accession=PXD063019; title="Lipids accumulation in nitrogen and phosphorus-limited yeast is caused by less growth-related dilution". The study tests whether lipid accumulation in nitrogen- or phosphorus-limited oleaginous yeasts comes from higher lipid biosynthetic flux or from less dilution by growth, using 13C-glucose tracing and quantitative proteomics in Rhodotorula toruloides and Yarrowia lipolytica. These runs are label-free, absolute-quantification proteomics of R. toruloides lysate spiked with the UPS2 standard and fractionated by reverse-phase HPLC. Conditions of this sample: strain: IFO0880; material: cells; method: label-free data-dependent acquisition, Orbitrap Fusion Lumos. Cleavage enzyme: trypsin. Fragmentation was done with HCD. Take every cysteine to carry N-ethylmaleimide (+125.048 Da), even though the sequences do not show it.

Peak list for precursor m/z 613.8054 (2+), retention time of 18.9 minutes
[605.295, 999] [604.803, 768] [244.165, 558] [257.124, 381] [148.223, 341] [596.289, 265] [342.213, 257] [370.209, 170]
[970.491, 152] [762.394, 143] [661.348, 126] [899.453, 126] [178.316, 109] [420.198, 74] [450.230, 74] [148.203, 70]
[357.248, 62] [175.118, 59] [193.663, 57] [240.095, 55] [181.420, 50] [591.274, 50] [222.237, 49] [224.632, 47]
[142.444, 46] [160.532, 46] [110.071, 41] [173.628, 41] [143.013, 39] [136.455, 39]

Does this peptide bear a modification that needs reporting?
No, none to report.

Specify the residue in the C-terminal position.
Arginine, written R.

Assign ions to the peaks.
y1 at 175.12; y6 at 661.35; y7 at 762.39; y8 at 899.45; y8++ at 450.23; y9 at 970.49; b2 at 257.12; b2-NH3 at 240.10; prec-H2O++ at 604.80; prec-NH3++ at 605.30; imm. H at 110.07

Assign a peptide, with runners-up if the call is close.
1. QQAHTQMGGLR (confidence 0.99)

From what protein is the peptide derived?
Uncharacterized protein (Rt10032_c01g0206, A0A511K773, Rhodotorula toruloides), residues 804 to 814; it is shared, with other genes numbering 2.